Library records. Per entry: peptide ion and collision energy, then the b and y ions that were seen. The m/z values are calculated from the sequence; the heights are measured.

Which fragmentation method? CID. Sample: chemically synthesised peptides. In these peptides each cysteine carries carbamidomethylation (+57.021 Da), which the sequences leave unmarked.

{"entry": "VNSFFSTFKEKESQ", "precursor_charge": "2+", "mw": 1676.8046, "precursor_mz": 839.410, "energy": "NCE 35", "moz": [234.108, 301.151, 363.151, 448.219, 448.230, 491.246, 542.269, 594.290, 595.287, 615.804, 620.289, 658.338, 682.320, 689.338, 722.859, 732.854, 748.384, 766.375, 783.367, 789.875, 895.452, 930.436, 996.500, 1058.531, 1083.532, 1187.573, 1230.600, 1315.668, 1377.668, 1444.711, 1464.701, 1531.743, 1578.743], "i": [0.65, 6.34, 4.48, 5.46, 5.46, 24.41, 5.94, 5.09, 7.13, 13.50, 31.08, 9.20, 6.54, 32.10, 77.64, 93.90, 63.04, 82.47, 5.97, 47.90, 50.49, 17.46, 46.41, 8.48, 100.00, 24.51, 91.99, 36.50, 7.48, 20.48, 11.29, 13.90, 0.24], "ion": ["y2", "b3", "y3", "b4", "y7++", "y4", "y9++", "b10++", "b5", "y10++", "y5", "b11++", "b6", "y11++", "b12++", "y12++", "y6", "b13++", "b7", "y13++", "y7", "b8", "y8", "b9", "y9", "b10", "y10", "b11", "y11", "b12", "y12", "b13", "y13"]}

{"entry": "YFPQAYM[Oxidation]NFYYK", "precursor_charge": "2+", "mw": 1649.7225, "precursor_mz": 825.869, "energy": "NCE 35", "moz": [310.176, 311.139, 408.192, 441.197, 473.239, 536.250, 558.247, 607.287, 620.308, 622.276, 670.803, 734.351, 744.337, 770.351, 881.386, 917.386, 1031.429, 1044.450, 1115.487, 1178.498, 1243.545, 1340.598, 1341.561, 1487.666, 1504.624], "i": [0.60, 0.90, 0.04, 0.02, 1.27, 0.54, 0.02, 1.71, 0.74, 0.15, 100.00, 0.86, 1.59, 1.08, 1.51, 0.72, 0.63, 4.54, 3.78, 1.00, 0.61, 5.96, 3.08, 0.15, 0.81], "ion": ["y2", "b2", "b3", "y6++", "y3", "b4", "y8++", "b5", "y4", "y9++", "y10++", "y5", "y11++", "b6", "y6", "b7", "b8", "y7", "y8", "b9", "y9", "y10", "b10", "y11", "b11"]}

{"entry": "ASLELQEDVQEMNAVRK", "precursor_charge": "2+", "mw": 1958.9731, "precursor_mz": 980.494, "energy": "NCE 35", "moz": [303.214, 401.203, 402.282, 473.319, 488.256, 514.287, 537.790, 587.362, 595.303, 642.346, 659.825, 718.403, 723.854, 771.388, 780.396, 844.917, 847.445, 886.415, 901.459, 907.441, 944.975, 975.504, 985.484, 1074.572, 1113.542, 1189.599, 1242.585, 1318.642, 1373.625, 1446.701, 1487.668, 1558.705, 1559.785, 1657.774, 1688.827, 1813.875, 1888.943], "i": [5.96, 8.89, 6.69, 10.79, 0.72, 8.66, 2.42, 30.86, 2.24, 11.49, 3.82, 52.69, 12.13, 19.06, 75.83, 30.64, 81.40, 32.23, 32.67, 5.67, 7.48, 3.22, 4.32, 100.00, 7.06, 72.46, 14.78, 81.35, 6.41, 45.97, 4.53, 4.85, 21.40, 5.36, 5.13, 3.31, 0.29], "ion": ["y2", "b4", "y3", "y4", "y8++", "b5", "y9++", "y5", "y10++", "b6", "y11++", "y6", "y12++", "b7", "y13++", "y14++", "y7", "b8", "y15++", "b16++", "y16++", "y8", "b9", "y9", "b10", "y10", "b11", "y11", "b12", "y12", "b13", "b14", "y13", "b15", "y14", "b16", "y16"]}

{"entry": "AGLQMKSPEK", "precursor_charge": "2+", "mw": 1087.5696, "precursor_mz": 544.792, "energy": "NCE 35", "moz": [242.150, 276.155, 294.671, 315.176, 358.692, 360.191, 370.208, 373.208, 407.218, 424.221, 460.240, 480.763, 501.249, 509.273, 588.335, 629.344, 716.376, 719.376, 813.429, 847.434, 942.471, 960.518, 1017.540], "i": [28.61, 5.95, 0.76, 1.13, 6.44, 0.62, 19.26, 48.73, 2.88, 18.82, 93.31, 55.57, 41.87, 52.88, 48.07, 21.89, 34.89, 100.00, 6.50, 40.55, 49.54, 13.02, 0.64], "ion": ["b3", "y2", "y5++", "b6++", "b7++", "y6++", "b4", "y3", "b8++", "y7++", "y4", "y8++", "b5", "y9++", "y5", "b6", "b7", "y6", "b8", "y7", "b9", "y8", "y9"]}

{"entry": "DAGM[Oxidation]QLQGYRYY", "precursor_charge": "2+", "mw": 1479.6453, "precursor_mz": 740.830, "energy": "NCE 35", "moz": [244.093, 345.145, 391.128, 425.198, 501.246, 519.187, 568.761, 619.287, 632.271, 647.798, 650.293, 664.309, 683.316, 721.330, 760.329, 817.351, 849.389, 962.473, 980.414, 1090.532, 1136.515, 1237.567, 1294.589, 1299.579, 1365.626], "i": [3.26, 20.65, 6.90, 1.62, 74.61, 8.13, 27.71, 9.50, 32.81, 20.42, 100.00, 17.97, 19.35, 76.27, 22.97, 9.98, 48.34, 27.56, 43.14, 13.48, 45.26, 1.39, 1.65, 2.45, 0.06], "ion": ["b3", "y2", "b4", "y6++", "y3", "b5", "b10++", "y9++", "b6", "y10++", "b11++", "y4", "y11++", "y5", "b7", "b8", "y6", "y7", "b9", "y8", "b10", "y9", "y10", "b11", "y11"]}

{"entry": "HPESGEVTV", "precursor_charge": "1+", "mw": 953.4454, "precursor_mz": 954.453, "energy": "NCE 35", "moz": [318.202, 364.162, 451.194, 504.266, 508.215, 591.298, 637.258, 720.341, 736.326, 817.394, 837.374], "i": [1.60, 2.17, 1.40, 1.60, 0.87, 5.73, 12.65, 40.65, 52.73, 100.00, 31.03], "ion": ["y3", "b3", "b4", "y5", "b5", "y6", "b6", "y7", "b7", "y8", "b8"]}

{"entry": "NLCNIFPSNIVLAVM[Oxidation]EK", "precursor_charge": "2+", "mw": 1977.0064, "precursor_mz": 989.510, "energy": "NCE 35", "moz": [276.155, 388.165, 423.191, 502.208, 522.259, 560.308, 593.296, 615.292, 682.368, 706.380, 738.910, 762.360, 805.449, 859.413, 875.947, 918.533, 946.445, 1032.576, 1060.488, 1119.608, 1173.572, 1216.661, 1272.641, 1363.729, 1385.725, 1456.762, 1476.813, 1555.830, 1590.856, 1702.865, 1750.887, 1831.908], "i": [0.12, 5.74, 12.84, 3.38, 7.64, 0.48, 13.89, 28.17, 0.58, 11.27, 0.22, 22.57, 8.26, 2.96, 16.52, 2.93, 2.56, 1.33, 1.93, 2.87, 4.40, 100.00, 7.12, 72.31, 5.68, 4.69, 5.12, 9.30, 4.67, 0.82, 0.45, 0.45], "ion": ["y2", "b3", "y3", "b4", "y4", "y10++", "y5", "b5", "y12++", "y6", "y13++", "b6", "y7", "b7", "y15++", "y8", "b8", "y9", "b9", "y10", "b10", "y11", "b11", "y12", "b12", "b13", "y13", "b14", "y14", "b15", "y15", "b16"]}

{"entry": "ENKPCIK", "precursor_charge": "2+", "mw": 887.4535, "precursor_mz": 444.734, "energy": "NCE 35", "moz": [147.113, 235.124, 244.093, 259.144, 260.197, 323.191, 371.681, 372.188, 380.213, 469.241, 517.280, 629.271, 645.375, 742.355], "i": [28.22, 4.59, 100.00, 10.21, 25.66, 20.06, 16.24, 9.25, 14.27, 8.45, 8.34, 45.61, 26.61, 31.62], "ion": ["y1", "b4++", "b2", "y4++", "y2", "y5++", "b6++", "b3", "y6++", "b4", "y4", "b5", "y5", "b6"]}

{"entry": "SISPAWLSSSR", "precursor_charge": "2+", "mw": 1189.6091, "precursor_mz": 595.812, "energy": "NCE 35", "moz": [175.119, 201.123, 262.151, 275.153, 288.155, 349.183, 385.208, 403.711, 436.215, 452.238, 456.245, 495.754, 549.299, 552.296, 642.325, 735.378, 755.409, 806.416, 842.441, 903.468, 929.473, 990.500, 1016.505], "i": [0.15, 12.45, 1.41, 0.10, 20.04, 6.23, 0.40, 0.53, 16.83, 39.65, 3.50, 100.00, 17.32, 0.71, 9.80, 10.14, 6.30, 2.79, 2.96, 54.83, 1.16, 62.84, 0.85], "ion": ["y1", "b2", "y2", "y5++", "b3", "y3", "b4", "y7++", "y4", "y8++", "b5", "y9++", "y5", "y10++", "b6", "y6", "b7", "y7", "b8", "y8", "b9", "y9", "b10"]}

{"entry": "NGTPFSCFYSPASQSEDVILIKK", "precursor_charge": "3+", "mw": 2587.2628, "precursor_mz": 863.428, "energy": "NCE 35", "moz": [273.119, 275.208, 357.268, 370.172, 388.292, 414.781, 501.376, 517.241, 522.819, 604.273, 614.460, 630.364, 665.882, 713.528, 714.409, 757.925, 764.303, 828.555, 839.457, 911.372, 912.991, 957.598, 993.006, 1036.522, 1044.630, 1074.435, 1161.467, 1172.688, 1221.586, 1237.617, 1259.721, 1329.557, 1330.758, 1416.589, 1427.810, 1514.842, 1544.647, 1677.906, 1824.974], "i": [20.26, 2.92, 4.50, 0.65, 2.30, 0.13, 7.33, 2.15, 2.64, 1.82, 4.92, 7.45, 1.90, 15.03, 43.86, 47.39, 1.78, 7.73, 38.23, 1.22, 24.75, 6.16, 50.92, 100.00, 10.12, 4.42, 8.65, 0.98, 2.45, 0.82, 2.27, 1.34, 1.09, 0.62, 3.76, 2.83, 0.70, 0.15, 0.99], "ion": ["b3", "y2", "y6++", "b4", "y3", "y7++", "y4", "b5", "y9++", "b6", "y5", "y11++", "y12++", "y6", "y13++", "y14++", "b7", "y7", "y15++", "b8", "y16++", "y8", "y17++", "y18++", "y9", "b9", "b10", "y10", "b22++", "y22++", "y11", "b12", "y12", "b13", "y13", "y14", "b14", "y15", "y16"]}

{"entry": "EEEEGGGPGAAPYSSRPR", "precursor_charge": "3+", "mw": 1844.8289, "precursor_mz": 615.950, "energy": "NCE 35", "moz": [175.119, 258.156, 259.092, 272.172, 301.672, 383.204, 388.135, 428.273, 431.730, 467.249, 502.767, 517.178, 531.278, 574.199, 579.804, 602.337, 608.315, 631.221, 636.826, 665.337, 688.242, 729.858, 765.400, 785.295, 787.840, 794.379, 836.366, 842.316, 858.900, 862.453, 913.353, 933.490, 984.391, 1004.527, 1061.549, 1081.443, 1244.507, 1458.708], "i": [0.03, 0.44, 8.31, 0.43, 1.45, 0.75, 0.86, 0.17, 13.21, 39.67, 3.76, 1.29, 1.83, 1.11, 35.96, 0.52, 23.62, 0.58, 42.72, 100.00, 0.72, 30.79, 1.55, 1.59, 0.21, 19.58, 0.09, 0.15, 0.15, 0.17, 0.36, 0.09, 0.33, 0.03, 0.04, 0.04, 0.06, 0.02], "ion": ["y1", "y4++", "b2", "y2", "y5++", "y6++", "b3", "y3", "y7++", "y8++", "y9++", "b4", "y10++", "b5", "y11++", "y5", "y12++", "b6", "y13++", "y14++", "b7", "y15++", "y6", "b8", "b16++", "y16++", "b17++", "b9", "y17++", "y7", "b10", "y8", "b11", "y9", "y10", "b12", "b13", "y15"]}

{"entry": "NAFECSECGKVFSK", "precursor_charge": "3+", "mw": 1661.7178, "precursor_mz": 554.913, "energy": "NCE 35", "moz": [186.087, 191.110, 234.145, 240.644, 333.156, 333.203, 381.213, 413.218, 462.198, 477.739, 480.282, 521.255, 601.271, 608.377, 622.229, 641.763, 665.792, 709.261, 739.326, 758.813, 774.845, 825.429, 838.304, 954.471, 998.334, 1041.503, 1055.356, 1201.534, 1330.577], "i": [4.46, 0.19, 0.30, 0.09, 5.16, 5.16, 0.73, 1.26, 1.44, 1.10, 0.55, 4.68, 11.88, 0.21, 0.34, 0.20, 31.71, 0.29, 100.00, 0.32, 4.54, 0.30, 0.21, 0.04, 0.09, 0.08, 0.04, 0.01, 0.01], "ion": ["b2", "y3++", "y2", "y4++", "b3", "y6++", "y3", "y7++", "b4", "y8++", "y4", "y9++", "y10++", "y5", "b5", "b11++", "y11++", "b6", "y12++", "b13++", "y13++", "y7", "b7", "y8", "b8", "y9", "b9", "y10", "y11"]}

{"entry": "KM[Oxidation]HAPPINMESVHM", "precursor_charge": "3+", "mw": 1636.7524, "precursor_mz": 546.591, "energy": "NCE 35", "moz": [207.102, 237.112, 276.138, 287.117, 291.147, 339.673, 367.154, 386.186, 396.215, 413.197, 424.175, 453.237, 473.218, 480.717, 484.234, 518.757, 529.244, 577.770, 581.286, 583.278, 602.260, 613.289, 626.794, 676.328, 678.339, 681.818, 733.301, 744.858, 755.336, 791.423, 847.344, 905.466, 960.428, 1057.480, 1154.533, 1225.570], "i": [0.40, 3.01, 4.43, 24.55, 11.90, 19.01, 6.72, 6.42, 67.53, 16.25, 14.48, 35.13, 42.80, 20.46, 40.65, 92.97, 67.63, 100.00, 3.49, 19.14, 46.19, 13.06, 6.28, 19.41, 4.86, 6.20, 39.62, 30.83, 26.54, 18.97, 70.95, 2.66, 9.59, 4.82, 2.07, 0.20], "ion": ["b3++", "y4++", "b2", "y2", "b5++", "b6++", "y6++", "y3", "b7++", "b3", "y7++", "b8++", "y4", "y8++", "b4", "b9++", "y9++", "y10++", "b5", "b10++", "y5", "y11++", "b11++", "b12++", "b6", "y12++", "y6", "b13++", "y13++", "b7", "y7", "b8", "y8", "y9", "y10", "y11"]}